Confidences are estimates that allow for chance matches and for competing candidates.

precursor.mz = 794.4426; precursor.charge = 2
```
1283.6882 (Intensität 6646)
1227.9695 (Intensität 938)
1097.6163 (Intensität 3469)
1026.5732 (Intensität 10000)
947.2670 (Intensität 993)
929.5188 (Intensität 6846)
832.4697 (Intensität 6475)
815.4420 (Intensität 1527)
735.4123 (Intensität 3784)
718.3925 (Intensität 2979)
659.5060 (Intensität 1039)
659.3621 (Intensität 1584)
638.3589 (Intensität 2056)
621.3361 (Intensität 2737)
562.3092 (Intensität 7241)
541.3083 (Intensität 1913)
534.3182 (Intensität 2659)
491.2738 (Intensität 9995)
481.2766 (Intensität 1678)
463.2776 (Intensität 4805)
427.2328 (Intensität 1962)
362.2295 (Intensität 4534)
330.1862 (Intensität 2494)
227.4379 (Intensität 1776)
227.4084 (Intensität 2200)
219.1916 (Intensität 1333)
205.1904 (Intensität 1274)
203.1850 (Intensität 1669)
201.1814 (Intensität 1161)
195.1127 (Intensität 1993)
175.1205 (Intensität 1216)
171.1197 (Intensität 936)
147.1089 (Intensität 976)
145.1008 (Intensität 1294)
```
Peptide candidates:
  [iTRAQ8plex]-GEAPPPPPPPTAR (firm, 99%)
Modified residues: an iTRAQ 8-plex tag on the N-terminus
Formula: C65[13C]7H114N19[15N]O20
Monoisotopic mass: 1586.8723 Da
Mass error: -1.1 ppm
Matched intensity: 75%
Bonds covered: 9 of 12
Residues the ladder does not order: P9-A12
Ion assignments:
m/z 1026.5732: y10
m/z 491.2738: b2
m/z 562.3092: b3
m/z 929.5188: y9
m/z 832.4697: y8
m/z 463.2776: a2
m/z 362.2295: b1
m/z 735.4123: y7
m/z 1097.6163: y11
m/z 718.3925: y7-NH3
m/z 621.3361: y6-NH3
m/z 534.3182: a3
m/z 638.3589: y6
m/z 195.1127: internal PP
m/z 427.2328: y4-NH3
m/z 541.3083: y5
m/z 659.3621: b4
m/z 815.4420: y8-NH3
m/z 175.1205: y1

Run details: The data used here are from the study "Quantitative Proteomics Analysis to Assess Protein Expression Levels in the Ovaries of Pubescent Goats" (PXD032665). The sample derives from Capra hircus. Sample conditions: strain: Anhui white goat; material: ovary; itraq mix: prepubertal and pubertal ovaries. The digesting enzyme was trypsin. Instrument: Q Exactive HF.